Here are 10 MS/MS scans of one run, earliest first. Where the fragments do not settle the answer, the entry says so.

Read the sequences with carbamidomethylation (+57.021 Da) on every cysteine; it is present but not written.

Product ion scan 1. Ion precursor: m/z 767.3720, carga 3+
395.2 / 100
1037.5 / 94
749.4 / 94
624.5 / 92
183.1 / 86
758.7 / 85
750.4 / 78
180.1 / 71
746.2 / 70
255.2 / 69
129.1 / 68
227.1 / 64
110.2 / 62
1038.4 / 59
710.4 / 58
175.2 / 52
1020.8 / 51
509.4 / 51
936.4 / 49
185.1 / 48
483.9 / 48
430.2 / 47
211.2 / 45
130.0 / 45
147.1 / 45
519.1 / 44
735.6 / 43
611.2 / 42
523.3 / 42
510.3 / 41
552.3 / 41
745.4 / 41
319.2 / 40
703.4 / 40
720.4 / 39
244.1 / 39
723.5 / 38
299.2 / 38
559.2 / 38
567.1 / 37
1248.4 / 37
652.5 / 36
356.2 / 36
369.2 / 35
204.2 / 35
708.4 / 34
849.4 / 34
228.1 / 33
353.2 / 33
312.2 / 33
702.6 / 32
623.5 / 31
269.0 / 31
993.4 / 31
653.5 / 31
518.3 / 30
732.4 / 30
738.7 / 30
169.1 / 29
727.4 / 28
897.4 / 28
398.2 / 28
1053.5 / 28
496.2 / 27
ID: (+26)-VENKNPGNSSPITSESNSIDGK (high, 90%)
Fragment assignments:
395.2 / 100 [?]
1037.5 / 94 [y10]
749.4 / 94 [?]
624.5 / 92 [y12^2]
183.1 / 86 [?]
758.7 / 85 [?]
750.4 / 78 [?]
180.1 / 71 [?]
746.2 / 70 [?]
255.2 / 69 [b2]
129.1 / 68 [y1-H2O]
227.1 / 64 [a2]
110.2 / 62 [?]
1038.4 / 59 [y10 13C]
710.4 / 58 [?]
175.2 / 52 [?]
1020.8 / 51 [?]
509.4 / 51 [?]
936.4 / 49 [y9]
185.1 / 48 [?]
483.9 / 48 [b9^2]
430.2 / 47 [?]
211.2 / 45 [?]
130.0 / 45 [?]
147.1 / 45 [y1]
519.1 / 44 [?]
735.6 / 43 [?]
611.2 / 42 [b5]
523.3 / 42 [?]
510.3 / 41 [?]
552.3 / 41 [?]
745.4 / 41 [?]
319.2 / 40 [y3]
703.4 / 40 [?]
720.4 / 39 [y7]
244.1 / 39 [?]
723.5 / 38 [?]
299.2 / 38 [?]
559.2 / 38 [?]
567.1 / 37 [?]
1248.4 / 37 [?]
652.5 / 36 [?]
356.2 / 36 [?]
369.2 / 35 [b3]
204.2 / 35 [y2]
708.4 / 34 [b6]
849.4 / 34 [y8]
228.1 / 33 [?]
353.2 / 33 [?]
312.2 / 33 [?]
702.6 / 32 [?]
623.5 / 31 [?]
269.0 / 31 [?]
993.4 / 31 [?]
653.5 / 31 [?]
518.3 / 30 [?]
732.4 / 30 [?]
738.7 / 30 [?]
169.1 / 29 [?]
727.4 / 28 [?]
897.4 / 28 [?]
398.2 / 28 [?]
1053.5 / 28 [b10]
496.2 / 27 [?]

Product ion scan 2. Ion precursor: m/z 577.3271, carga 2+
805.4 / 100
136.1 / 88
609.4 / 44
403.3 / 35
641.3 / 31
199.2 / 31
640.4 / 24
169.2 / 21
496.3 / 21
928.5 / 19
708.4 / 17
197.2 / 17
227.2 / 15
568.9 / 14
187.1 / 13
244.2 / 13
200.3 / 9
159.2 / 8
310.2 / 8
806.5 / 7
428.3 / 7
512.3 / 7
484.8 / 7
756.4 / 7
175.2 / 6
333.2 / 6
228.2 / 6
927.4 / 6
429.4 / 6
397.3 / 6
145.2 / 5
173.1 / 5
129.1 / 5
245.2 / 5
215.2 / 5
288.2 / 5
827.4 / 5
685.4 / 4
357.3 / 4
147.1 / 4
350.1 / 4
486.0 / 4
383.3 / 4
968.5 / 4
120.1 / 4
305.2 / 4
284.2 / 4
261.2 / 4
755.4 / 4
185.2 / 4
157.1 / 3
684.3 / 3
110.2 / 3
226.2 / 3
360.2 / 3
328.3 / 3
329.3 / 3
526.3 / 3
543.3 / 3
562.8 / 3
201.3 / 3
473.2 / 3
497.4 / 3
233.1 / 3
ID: LLTADPN(deam)ALPK (high, 95%)
Protein: Putative major capsid protein (SPN3US_0075, G5DEG8)
Fragment assignments:
805.4 / 100 [?]
136.1 / 88 [?]
609.4 / 44 [?]
403.3 / 35 [?]
641.3 / 31 [?]
199.2 / 31 [a2]
640.4 / 24 [y6]
169.2 / 21 [?]
496.3 / 21 [b5-H2O]
928.5 / 19 [?]
708.4 / 17 [b7-H2O]
197.2 / 17 [?]
227.2 / 15 [b2]
568.9 / 14 [?]
187.1 / 13 [?]
244.2 / 13 [y2]
200.3 / 9 [?]
159.2 / 8 [?]
310.2 / 8 [b3-H2O]
806.5 / 7 [?]
428.3 / 7 [y4]
512.3 / 7 [?]
484.8 / 7 [?]
756.4 / 7 [?]
175.2 / 6 [?]
333.2 / 6 [?]
228.2 / 6 [?]
927.4 / 6 [y9]
429.4 / 6 [?]
397.3 / 6 [?]
145.2 / 5 [?]
173.1 / 5 [?]
129.1 / 5 [y1-H2O]
245.2 / 5 [?]
215.2 / 5 [?]
288.2 / 5 [?]
827.4 / 5 [?]
685.4 / 4 [?]
357.3 / 4 [y3]
147.1 / 4 [y1]
350.1 / 4 [?]
486.0 / 4 [?]
383.3 / 4 [?]
968.5 / 4 [?]
120.1 / 4 [?]
305.2 / 4 [?]
284.2 / 4 [?]
261.2 / 4 [?]
755.4 / 4 [y7]
185.2 / 4 [?]
157.1 / 3 [?]
684.3 / 3 [?]
110.2 / 3 [?]
226.2 / 3 [y2-H2O]
360.2 / 3 [?]
328.3 / 3 [b3]
329.3 / 3 [?]
526.3 / 3 [y5-NH3]
543.3 / 3 [y5]
562.8 / 3 [?]
201.3 / 3 [?]
473.2 / 3 [?]
497.4 / 3 [b5-H2O 13C]
233.1 / 3 [?]

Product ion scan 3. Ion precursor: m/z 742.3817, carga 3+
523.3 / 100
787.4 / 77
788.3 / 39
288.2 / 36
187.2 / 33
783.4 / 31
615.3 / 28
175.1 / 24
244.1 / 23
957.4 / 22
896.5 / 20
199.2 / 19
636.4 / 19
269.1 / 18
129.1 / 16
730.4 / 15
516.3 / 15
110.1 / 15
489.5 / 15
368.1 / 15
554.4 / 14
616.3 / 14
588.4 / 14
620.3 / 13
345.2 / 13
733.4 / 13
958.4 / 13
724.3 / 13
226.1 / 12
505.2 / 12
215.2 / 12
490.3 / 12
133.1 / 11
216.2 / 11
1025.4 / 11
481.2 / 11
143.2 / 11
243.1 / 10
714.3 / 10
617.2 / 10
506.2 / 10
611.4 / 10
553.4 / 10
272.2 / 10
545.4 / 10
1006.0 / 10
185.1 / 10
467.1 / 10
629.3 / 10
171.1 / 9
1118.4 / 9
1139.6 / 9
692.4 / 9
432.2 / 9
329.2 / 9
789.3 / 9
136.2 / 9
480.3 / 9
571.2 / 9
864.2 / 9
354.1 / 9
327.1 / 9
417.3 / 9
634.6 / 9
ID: unknown

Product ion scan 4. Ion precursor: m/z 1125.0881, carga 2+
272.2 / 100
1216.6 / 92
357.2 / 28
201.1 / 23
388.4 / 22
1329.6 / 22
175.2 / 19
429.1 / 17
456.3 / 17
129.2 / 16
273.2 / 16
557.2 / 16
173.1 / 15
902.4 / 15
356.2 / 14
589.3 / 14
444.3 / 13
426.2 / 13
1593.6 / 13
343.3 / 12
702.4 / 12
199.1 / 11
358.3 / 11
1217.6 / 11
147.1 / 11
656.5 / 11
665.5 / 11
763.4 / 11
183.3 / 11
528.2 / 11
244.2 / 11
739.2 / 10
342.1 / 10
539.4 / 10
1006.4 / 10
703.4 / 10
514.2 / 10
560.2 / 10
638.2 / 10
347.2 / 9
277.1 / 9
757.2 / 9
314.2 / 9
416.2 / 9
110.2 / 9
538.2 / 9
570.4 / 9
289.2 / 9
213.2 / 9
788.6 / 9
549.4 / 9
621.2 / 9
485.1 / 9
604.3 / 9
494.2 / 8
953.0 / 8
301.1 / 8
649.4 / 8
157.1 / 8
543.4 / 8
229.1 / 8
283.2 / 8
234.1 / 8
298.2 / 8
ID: TVIN(deam)QVTYLPISSEVTDVNR (high, 95%)
Fragment assignments:
272.2 / 100 [y2-NH3]
1216.6 / 92 [y11]
357.2 / 28 [?]
201.1 / 23 [b2]
388.4 / 22 [y3]
1329.6 / 22 [y12]
175.2 / 19 [y1]
429.1 / 17 [b4]
456.3 / 17 [?]
129.2 / 16 [?]
273.2 / 16 [?]
557.2 / 16 [b5]
173.1 / 15 [a2]
902.4 / 15 [b8-H2O or y8-NH3]
356.2 / 14 [?]
589.3 / 14 [?]
444.3 / 13 [?]
426.2 / 13 [?]
1593.6 / 13 [y14]
343.3 / 12 [?]
702.4 / 12 [?]
199.1 / 11 [?]
358.3 / 11 [?]
1217.6 / 11 [y11 13C]
147.1 / 11 [?]
656.5 / 11 [b6]
665.5 / 11 [y12^2]
763.4 / 11 [?]
183.3 / 11 [?]
528.2 / 11 [?]
244.2 / 11 [?]
739.2 / 10 [b7-H2O]
342.1 / 10 [?]
539.4 / 10 [b5-H2O]
1006.4 / 10 [y9]
703.4 / 10 [?]
514.2 / 10 [?]
560.2 / 10 [y10^2]
638.2 / 10 [b6-H2O]
347.2 / 9 [?]
277.1 / 9 [?]
757.2 / 9 [b7]
314.2 / 9 [b3]
416.2 / 9 [?]
110.2 / 9 [?]
538.2 / 9 [?]
570.4 / 9 [?]
289.2 / 9 [y2]
213.2 / 9 [?]
788.6 / 9 [?]
549.4 / 9 [?]
621.2 / 9 [?]
485.1 / 9 [y4-H2O]
604.3 / 9 [y5]
494.2 / 8 [?]
953.0 / 8 [?]
301.1 / 8 [?]
649.4 / 8 [?]
157.1 / 8 [y1-H2O]
543.4 / 8 [?]
229.1 / 8 [?]
283.2 / 8 [?]
234.1 / 8 [?]
298.2 / 8 [?]

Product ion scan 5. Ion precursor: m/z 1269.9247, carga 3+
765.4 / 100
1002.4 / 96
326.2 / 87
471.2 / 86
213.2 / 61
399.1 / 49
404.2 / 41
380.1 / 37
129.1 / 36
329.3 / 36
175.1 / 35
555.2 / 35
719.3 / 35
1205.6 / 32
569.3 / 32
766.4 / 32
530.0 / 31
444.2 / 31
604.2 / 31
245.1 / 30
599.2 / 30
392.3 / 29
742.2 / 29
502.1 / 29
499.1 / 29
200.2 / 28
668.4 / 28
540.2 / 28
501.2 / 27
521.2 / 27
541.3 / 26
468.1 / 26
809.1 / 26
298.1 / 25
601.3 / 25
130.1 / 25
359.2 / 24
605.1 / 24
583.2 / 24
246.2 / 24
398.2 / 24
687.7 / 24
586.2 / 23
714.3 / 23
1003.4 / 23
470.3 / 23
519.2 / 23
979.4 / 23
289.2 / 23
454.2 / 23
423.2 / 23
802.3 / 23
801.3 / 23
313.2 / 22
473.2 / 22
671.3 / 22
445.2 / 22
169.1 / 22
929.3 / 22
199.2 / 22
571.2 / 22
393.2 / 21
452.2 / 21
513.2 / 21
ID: GVTPDIIM(ox)PTGNEETETGEKFEDNALPWDSIDAAK at M+1 (low, 60%); else another sequence or form (low, 40%)
Fragment assignments:
765.4 / 100 [?]
1002.4 / 96 [y9]
326.2 / 87 [?]
471.2 / 86 [?]
213.2 / 61 [?]
399.1 / 49 [?]
404.2 / 41 [y4]
380.1 / 37 [?]
129.1 / 36 [a2 or y1-H2O]
329.3 / 36 [?]
175.1 / 35 [?]
555.2 / 35 [?]
719.3 / 35 [y7]
1205.6 / 32 [?]
569.3 / 32 [?]
766.4 / 32 [?]
530.0 / 31 [?]
444.2 / 31 [?]
604.2 / 31 [y6]
245.1 / 30 [?]
599.2 / 30 [?]
392.3 / 29 [?]
742.2 / 29 [?]
502.1 / 29 [?]
499.1 / 29 [?]
200.2 / 28 [y2-H2O]
668.4 / 28 [?]
540.2 / 28 [?]
501.2 / 27 [?]
521.2 / 27 [?]
541.3 / 26 [?]
468.1 / 26 [?]
809.1 / 26 [?]
298.1 / 25 [?]
601.3 / 25 [?]
130.1 / 25 [?]
359.2 / 24 [?]
605.1 / 24 [?]
583.2 / 24 [b6]
246.2 / 24 [?]
398.2 / 24 [?]
687.7 / 24 [?]
586.2 / 23 [y6-H2O]
714.3 / 23 [?]
1003.4 / 23 [?]
470.3 / 23 [b5]
519.2 / 23 [?]
979.4 / 23 [?]
289.2 / 23 [y3]
454.2 / 23 [?]
423.2 / 23 [?]
802.3 / 23 [?]
801.3 / 23 [?]
313.2 / 22 [?]
473.2 / 22 [?]
671.3 / 22 [?]
445.2 / 22 [?]
169.1 / 22 [?]
929.3 / 22 [?]
199.2 / 22 [?]
571.2 / 22 [?]
393.2 / 21 [?]
452.2 / 21 [b5-H2O]
513.2 / 21 [?]

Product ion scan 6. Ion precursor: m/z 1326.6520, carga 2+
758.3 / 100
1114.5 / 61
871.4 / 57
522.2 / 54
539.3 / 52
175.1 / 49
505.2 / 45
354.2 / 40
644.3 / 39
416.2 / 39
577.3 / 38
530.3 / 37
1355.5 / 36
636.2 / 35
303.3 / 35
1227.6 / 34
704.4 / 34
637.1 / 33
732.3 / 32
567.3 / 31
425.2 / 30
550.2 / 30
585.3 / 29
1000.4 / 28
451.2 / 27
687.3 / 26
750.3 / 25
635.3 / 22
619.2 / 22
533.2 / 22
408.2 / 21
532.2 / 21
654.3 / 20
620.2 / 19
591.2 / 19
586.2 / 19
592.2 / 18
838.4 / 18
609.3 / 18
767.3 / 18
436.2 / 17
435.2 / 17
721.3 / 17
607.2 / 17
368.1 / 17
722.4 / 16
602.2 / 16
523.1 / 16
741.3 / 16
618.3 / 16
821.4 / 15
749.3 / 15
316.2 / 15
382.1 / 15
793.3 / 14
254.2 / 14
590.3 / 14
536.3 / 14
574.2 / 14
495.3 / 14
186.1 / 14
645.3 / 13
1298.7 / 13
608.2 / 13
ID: NAND(-h2o)GISIAQTTEGALNEINNNLQR (moderate, 65%); else NANDGIS(-h2o)IAQTTEGALNEINNNLQR (very low, 20%); else another sequence or form (very low, 15%)
Fragment assignments for the leading candidate:
758.3 / 100 [y6]
1114.5 / 61 [y9]
871.4 / 57 [y7]
522.2 / 54 [?]
539.3 / 52 [a6]
175.1 / 49 [y1]
505.2 / 45 [?]
354.2 / 40 [?]
644.3 / 39 [y5]
416.2 / 39 [y3]
577.3 / 38 [?]
530.3 / 37 [y4]
1355.5 / 36 [y12]
636.2 / 35 [b7-H2O]
303.3 / 35 [y2]
1227.6 / 34 [y10]
704.4 / 34 [?]
637.1 / 33 [?]
732.3 / 32 [?]
567.3 / 31 [b6]
425.2 / 30 [?]
550.2 / 30 [b6-NH3]
585.3 / 29 [?]
1000.4 / 28 [y8]
451.2 / 27 [?]
687.3 / 26 [?]
750.3 / 25 [b8-NH3]
635.3 / 22 [?]
619.2 / 22 [?]
533.2 / 22 [?]
408.2 / 21 [?]
532.2 / 21 [?]
654.3 / 20 [b7]
620.2 / 19 [?]
591.2 / 19 [?]
586.2 / 19 [?]
592.2 / 18 [?]
838.4 / 18 [b9]
609.3 / 18 [?]
767.3 / 18 [b8]
436.2 / 17 [b5-H2O]
435.2 / 17 [?]
721.3 / 17 [?]
607.2 / 17 [?]
368.1 / 17 [?]
722.4 / 16 [?]
602.2 / 16 [?]
523.1 / 16 [?]
741.3 / 16 [y6-NH3]
618.3 / 16 [?]
821.4 / 15 [b9-NH3]
749.3 / 15 [b8-H2O]
316.2 / 15 [?]
382.1 / 15 [?]
793.3 / 14 [y14^2]
254.2 / 14 [?]
590.3 / 14 [?]
536.3 / 14 [?]
574.2 / 14 [?]
495.3 / 14 [?]
186.1 / 14 [b2]
645.3 / 13 [y5 13C]
1298.7 / 13 [y11]
608.2 / 13 [?]

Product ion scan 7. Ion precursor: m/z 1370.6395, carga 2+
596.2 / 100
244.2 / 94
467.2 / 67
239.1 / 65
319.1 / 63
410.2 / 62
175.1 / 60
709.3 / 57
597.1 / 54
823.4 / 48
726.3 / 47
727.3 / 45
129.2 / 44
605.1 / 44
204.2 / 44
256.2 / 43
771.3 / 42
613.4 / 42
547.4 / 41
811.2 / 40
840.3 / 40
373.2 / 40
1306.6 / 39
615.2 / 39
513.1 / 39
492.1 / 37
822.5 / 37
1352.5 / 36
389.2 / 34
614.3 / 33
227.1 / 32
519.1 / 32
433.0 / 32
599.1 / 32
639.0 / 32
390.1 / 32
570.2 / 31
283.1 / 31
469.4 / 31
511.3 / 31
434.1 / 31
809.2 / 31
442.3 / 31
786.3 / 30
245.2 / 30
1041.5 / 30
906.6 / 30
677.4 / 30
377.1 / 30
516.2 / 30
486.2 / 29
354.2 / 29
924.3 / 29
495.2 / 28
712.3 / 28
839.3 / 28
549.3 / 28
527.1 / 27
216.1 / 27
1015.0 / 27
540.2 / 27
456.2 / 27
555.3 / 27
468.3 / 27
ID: VRPYVGVGVNYTTFFDNDFNDN(deam)GK at M+1 (moderate, 65%); else another sequence or form (very low, 35%)
Fragment assignments:
596.2 / 100 [?]
244.2 / 94 [?]
467.2 / 67 [?]
239.1 / 65 [b2-NH3]
319.1 / 63 [y3]
410.2 / 62 [?]
175.1 / 60 [?]
709.3 / 57 [?]
597.1 / 54 [?]
823.4 / 48 [?]
726.3 / 47 [?]
727.3 / 45 [?]
129.2 / 44 [?]
605.1 / 44 [?]
204.2 / 44 [y2]
256.2 / 43 [b2]
771.3 / 42 [b7]
613.4 / 42 [?]
547.4 / 41 [?]
811.2 / 40 [?]
840.3 / 40 [?]
373.2 / 40 [?]
1306.6 / 39 [?]
615.2 / 39 [b5]
513.1 / 39 [?]
492.1 / 37 [?]
822.5 / 37 [?]
1352.5 / 36 [?]
389.2 / 34 [?]
614.3 / 33 [?]
227.1 / 32 [?]
519.1 / 32 [?]
433.0 / 32 [?]
599.1 / 32 [?]
639.0 / 32 [?]
390.1 / 32 [?]
570.2 / 31 [?]
283.1 / 31 [?]
469.4 / 31 [?]
511.3 / 31 [?]
434.1 / 31 [?]
809.2 / 31 [?]
442.3 / 31 [?]
786.3 / 30 [?]
245.2 / 30 [?]
1041.5 / 30 [b10]
906.6 / 30 [?]
677.4 / 30 [?]
377.1 / 30 [?]
516.2 / 30 [b4]
486.2 / 29 [?]
354.2 / 29 [?]
924.3 / 29 [y8]
495.2 / 28 [?]
712.3 / 28 [?]
839.3 / 28 [?]
549.3 / 28 [?]
527.1 / 27 [?]
216.1 / 27 [?]
1015.0 / 27 [?]
540.2 / 27 [?]
456.2 / 27 [?]
555.3 / 27 [?]
468.3 / 27 [?]

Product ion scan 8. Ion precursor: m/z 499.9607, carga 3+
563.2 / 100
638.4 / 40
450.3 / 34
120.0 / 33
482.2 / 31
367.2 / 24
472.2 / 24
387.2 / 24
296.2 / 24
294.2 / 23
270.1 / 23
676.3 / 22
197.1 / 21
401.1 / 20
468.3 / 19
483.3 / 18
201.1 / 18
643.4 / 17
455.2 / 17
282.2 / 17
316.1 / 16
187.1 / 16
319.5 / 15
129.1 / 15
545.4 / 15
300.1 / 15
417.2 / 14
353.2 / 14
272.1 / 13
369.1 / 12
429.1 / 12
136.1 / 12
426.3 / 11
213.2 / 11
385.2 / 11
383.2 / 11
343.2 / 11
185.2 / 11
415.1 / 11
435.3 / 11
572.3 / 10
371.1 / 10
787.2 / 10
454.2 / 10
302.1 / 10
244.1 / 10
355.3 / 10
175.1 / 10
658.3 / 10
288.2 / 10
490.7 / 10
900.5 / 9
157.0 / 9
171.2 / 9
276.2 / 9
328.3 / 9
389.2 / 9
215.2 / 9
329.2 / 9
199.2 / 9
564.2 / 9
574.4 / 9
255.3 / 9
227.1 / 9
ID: (+26)-VAVATIGAILPGDFK (high, 90%)
Fragment assignments:
563.2 / 100 [y5]
638.4 / 40 [b7]
450.3 / 34 [b5-H2O or y9-H2O^2]
120.0 / 33 [immonium F]
482.2 / 31 [?]
367.2 / 24 [b4]
472.2 / 24 [?]
387.2 / 24 [?]
296.2 / 24 [b3]
294.2 / 23 [y2]
270.1 / 23 [?]
676.3 / 22 [y6]
197.1 / 21 [b2]
401.1 / 20 [?]
468.3 / 19 [b5 or b10^2]
483.3 / 18 [?]
201.1 / 18 [?]
643.4 / 17 [?]
455.2 / 17 [?]
282.2 / 17 [?]
316.1 / 16 [?]
187.1 / 16 [?]
319.5 / 15 [?]
129.1 / 15 [y1-H2O]
545.4 / 15 [b12^2]
300.1 / 15 [?]
417.2 / 14 [?]
353.2 / 14 [?]
272.1 / 13 [?]
369.1 / 12 [?]
429.1 / 12 [?]
136.1 / 12 [?]
426.3 / 11 [?]
213.2 / 11 [?]
385.2 / 11 [?]
383.2 / 11 [?]
343.2 / 11 [?]
185.2 / 11 [?]
415.1 / 11 [?]
435.3 / 11 [?]
572.3 / 10 [?]
371.1 / 10 [?]
787.2 / 10 [?]
454.2 / 10 [?]
302.1 / 10 [?]
244.1 / 10 [?]
355.3 / 10 [b8^2]
175.1 / 10 [?]
658.3 / 10 [y6-H2O]
288.2 / 10 [?]
490.7 / 10 [?]
900.5 / 9 [?]
157.0 / 9 [?]
171.2 / 9 [?]
276.2 / 9 [?]
328.3 / 9 [?]
389.2 / 9 [?]
215.2 / 9 [?]
329.2 / 9 [?]
199.2 / 9 [?]
564.2 / 9 [y5 13C]
574.4 / 9 [?]
255.3 / 9 [?]
227.1 / 9 [?]

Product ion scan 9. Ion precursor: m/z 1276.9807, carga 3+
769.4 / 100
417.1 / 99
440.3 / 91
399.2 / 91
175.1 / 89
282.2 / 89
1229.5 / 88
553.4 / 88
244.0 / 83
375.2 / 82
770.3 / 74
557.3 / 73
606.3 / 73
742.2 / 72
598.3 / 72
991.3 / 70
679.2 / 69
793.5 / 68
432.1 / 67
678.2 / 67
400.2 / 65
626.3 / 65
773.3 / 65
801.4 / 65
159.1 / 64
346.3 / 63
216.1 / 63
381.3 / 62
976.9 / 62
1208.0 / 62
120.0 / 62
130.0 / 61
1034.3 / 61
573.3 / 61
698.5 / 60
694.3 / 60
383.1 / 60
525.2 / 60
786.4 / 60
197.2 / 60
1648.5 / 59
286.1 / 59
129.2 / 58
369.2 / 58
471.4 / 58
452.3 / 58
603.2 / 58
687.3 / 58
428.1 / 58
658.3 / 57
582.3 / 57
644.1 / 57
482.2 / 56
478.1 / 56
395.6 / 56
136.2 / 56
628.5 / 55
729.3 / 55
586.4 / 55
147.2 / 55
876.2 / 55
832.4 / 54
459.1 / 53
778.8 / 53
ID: GGLGYHLFLHCVTTAPISAALAGQYGFANAYFLAQK at M+1 (moderate, 75%); else GGLGYHLFLHCVTTAPISAALAGQ(deam)YGFANAYFLAQK (very low, 10%); else another sequence or form (very low, 15%)
Protein: Uncharacterized protein (SPN3US_0065, G5DEF8)
Fragment assignments for the leading candidate:
769.4 / 100 [y6]
417.1 / 99 [?]
440.3 / 91 [?]
399.2 / 91 [?]
175.1 / 89 [?]
282.2 / 89 [?]
1229.5 / 88 [y11]
553.4 / 88 [?]
244.0 / 83 [?]
375.2 / 82 [?]
770.3 / 74 [?]
557.3 / 73 [?]
606.3 / 73 [y5]
742.2 / 72 [?]
598.3 / 72 [?]
991.3 / 70 [?]
679.2 / 69 [?]
793.5 / 68 [?]
432.1 / 67 [?]
678.2 / 67 [?]
400.2 / 65 [?]
626.3 / 65 [?]
773.3 / 65 [?]
801.4 / 65 [?]
159.1 / 64 [?]
346.3 / 63 [y3]
216.1 / 63 [?]
381.3 / 62 [?]
976.9 / 62 [?]
1208.0 / 62 [?]
120.0 / 62 [immonium F]
130.0 / 61 [?]
1034.3 / 61 [b20^2]
573.3 / 61 [?]
698.5 / 60 [b7]
694.3 / 60 [?]
383.1 / 60 [?]
525.2 / 60 [?]
786.4 / 60 [?]
197.2 / 60 [?]
1648.5 / 59 [y15]
286.1 / 59 [?]
129.2 / 58 [?]
369.2 / 58 [?]
471.4 / 58 [?]
452.3 / 58 [?]
603.2 / 58 [?]
687.3 / 58 [?]
428.1 / 58 [?]
658.3 / 57 [?]
582.3 / 57 [?]
644.1 / 57 [?]
482.2 / 56 [?]
478.1 / 56 [?]
395.6 / 56 [?]
136.2 / 56 [immonium Y]
628.5 / 55 [b11^2]
729.3 / 55 [?]
586.4 / 55 [?]
147.2 / 55 [y1]
876.2 / 55 [?]
832.4 / 54 [?]
459.1 / 53 [y4]
778.8 / 53 [b14^2]

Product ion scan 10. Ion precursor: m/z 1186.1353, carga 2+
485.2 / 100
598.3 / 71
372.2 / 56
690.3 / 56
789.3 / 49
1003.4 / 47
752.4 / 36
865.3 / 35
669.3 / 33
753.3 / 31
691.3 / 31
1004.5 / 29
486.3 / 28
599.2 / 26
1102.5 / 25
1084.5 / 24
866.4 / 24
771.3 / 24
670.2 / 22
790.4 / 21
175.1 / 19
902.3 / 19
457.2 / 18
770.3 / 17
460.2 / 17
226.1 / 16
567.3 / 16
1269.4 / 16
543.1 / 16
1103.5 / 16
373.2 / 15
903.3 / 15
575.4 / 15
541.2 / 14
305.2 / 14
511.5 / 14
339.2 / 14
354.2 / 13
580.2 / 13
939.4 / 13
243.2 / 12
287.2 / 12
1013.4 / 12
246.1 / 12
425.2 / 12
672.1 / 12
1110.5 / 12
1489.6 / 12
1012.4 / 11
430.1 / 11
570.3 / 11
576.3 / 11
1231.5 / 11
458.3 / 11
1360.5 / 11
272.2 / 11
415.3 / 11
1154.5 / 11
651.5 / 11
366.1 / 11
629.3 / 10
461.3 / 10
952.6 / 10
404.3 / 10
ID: (ac)-LTDLIATLEQEVTLVDDTLAR (high, 90%)
Fragment assignments:
485.2 / 100 [b4]
598.3 / 71 [b5]
372.2 / 56 [b3]
690.3 / 56 [y6]
789.3 / 49 [y7]
1003.4 / 47 [y9]
752.4 / 36 [b7-H2O]
865.3 / 35 [b8-H2O]
669.3 / 33 [b6]
753.3 / 31 [?]
691.3 / 31 [y6 13C]
1004.5 / 29 [y9 13C]
486.3 / 28 [b4 13C]
599.2 / 26 [b5 13C]
1102.5 / 25 [y10]
1084.5 / 24 [y10-H2O]
866.4 / 24 [b8-H2O 13C]
771.3 / 24 [y7-H2O]
670.2 / 22 [?]
790.4 / 21 [y7 13C]
175.1 / 19 [y1]
902.3 / 19 [y8]
457.2 / 18 [a4]
770.3 / 17 [b7]
460.2 / 17 [y4]
226.1 / 16 [?]
567.3 / 16 [?]
1269.4 / 16 [?]
543.1 / 16 [?]
1103.5 / 16 [y10 13C]
373.2 / 15 [b3 13C]
903.3 / 15 [?]
575.4 / 15 [?]
541.2 / 14 [?]
305.2 / 14 [?]
511.5 / 14 [?]
339.2 / 14 [?]
354.2 / 13 [b3-H2O]
580.2 / 13 [b5-H2O]
939.4 / 13 [?]
243.2 / 12 [?]
287.2 / 12 [?]
1013.4 / 12 [?]
246.1 / 12 [y2]
425.2 / 12 [?]
672.1 / 12 [?]
1110.5 / 12 [?]
1489.6 / 12 [?]
1012.4 / 11 [b9]
430.1 / 11 [?]
570.3 / 11 [a5]
576.3 / 11 [?]
1231.5 / 11 [y11]
458.3 / 11 [?]
1360.5 / 11 [?]
272.2 / 11 [?]
415.3 / 11 [?]
1154.5 / 11 [?]
651.5 / 11 [?]
366.1 / 11 [?]
629.3 / 10 [?]
461.3 / 10 [?]
952.6 / 10 [?]
404.3 / 10 [?]

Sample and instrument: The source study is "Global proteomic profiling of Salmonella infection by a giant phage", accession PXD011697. Biological source: Salmonella phage SPN3US. Conditions of this sample: material: cells; medium: M9CA medium with glucose. Digest: trypsin. Instrument for these spectra: Orbitrap Fusion Lumos. Fragment tolerance: 0.5 m/z.